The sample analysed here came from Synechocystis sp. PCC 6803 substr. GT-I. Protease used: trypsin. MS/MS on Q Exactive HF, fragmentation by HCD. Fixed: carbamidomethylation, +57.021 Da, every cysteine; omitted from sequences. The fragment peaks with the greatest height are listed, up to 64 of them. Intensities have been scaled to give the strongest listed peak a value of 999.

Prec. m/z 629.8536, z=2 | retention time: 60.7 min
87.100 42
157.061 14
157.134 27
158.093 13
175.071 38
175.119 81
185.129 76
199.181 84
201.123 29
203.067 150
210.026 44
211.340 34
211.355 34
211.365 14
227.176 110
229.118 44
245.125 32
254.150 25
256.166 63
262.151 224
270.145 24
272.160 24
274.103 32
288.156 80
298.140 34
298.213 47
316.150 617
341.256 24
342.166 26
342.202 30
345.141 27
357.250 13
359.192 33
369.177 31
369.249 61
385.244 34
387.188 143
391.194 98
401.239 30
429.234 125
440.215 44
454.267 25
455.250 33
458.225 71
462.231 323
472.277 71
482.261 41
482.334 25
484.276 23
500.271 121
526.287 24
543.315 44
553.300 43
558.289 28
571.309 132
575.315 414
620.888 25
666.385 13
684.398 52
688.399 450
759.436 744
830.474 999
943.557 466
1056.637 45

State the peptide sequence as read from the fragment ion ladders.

Precursor record: m/z 629.8536 | charge 2+ | neutral mass 1257.693 Da.

y ions: C-terminus first, starting mass water plus a proton (19.018):
y1 175.119: +156.101 = R
y2 262.151: +87.032 = S
y3 391.194: +129.043 = E
y4 462.231: +71.037 = A
y5 575.315: +113.084 = L/I
y6 688.399: +113.084 = L/I
y7 759.436: +71.037 = A
y8 830.474: +71.038 = A
y9 943.557: +113.083 = L/I
y10 1056.637: +113.080 = L/I
The whole peptide (MH+) lies 202.06 above the last y ion, matching a gap (could be A + M, or D + S, in either order)

In the b series, reading runs from the N-terminus and begins at a proton (1.007):
b2 203.067: +202.060 = a gap (could be A + M, or D + S, in either order)
b3 316.150: +113.083 = L/I
b4 429.234: +113.084 = L/I
b5 500.271: +71.037 = A
b6 571.309: +71.038 = A
b7 684.398: +113.089 = L/I

Reading, N- to C-terminus: [202.060 Da]LLAALLAESR (unresolved stretches are given as masses). L stands for leucine or isoleucine, which have the same mass.

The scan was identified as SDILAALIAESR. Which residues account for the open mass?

202.060 Da is SD, whose residues add up to 202.059.
The whole peptide comes to 1257.693 Da, against 1257.693 measured.

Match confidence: very strong
Fragment assignments: 157.134 int(LA-CO); 158.093 y1-NH3; 175.071 a2; 175.119 y1; 185.129 int(LA); 199.181 int(IL-CO); 201.123 int(DI-CO); 203.067 b2; 227.176 int(IL); 229.118 int(DI); 245.125 y2-NH3; 256.166 int(LAA); 262.151 y2; 288.156 a3; 298.140 b3-H2O; 298.213 int(ILA); 316.150 b3; 342.202 int(DIL); 369.249 int(ILAA); 391.194 y3; 401.239 a4; 429.234 b4; 462.231 y4; 472.277 a5; 482.261 b5-H2O; 500.271 b5; 543.315 a6; 553.300 b6-H2O; 558.289 y5-NH3; 571.309 b6; 575.315 y5; 666.385 b7-H2O; 684.398 b7; 688.399 y6; 759.436 y7; 830.474 y8; 943.557 y9; 1056.637 y10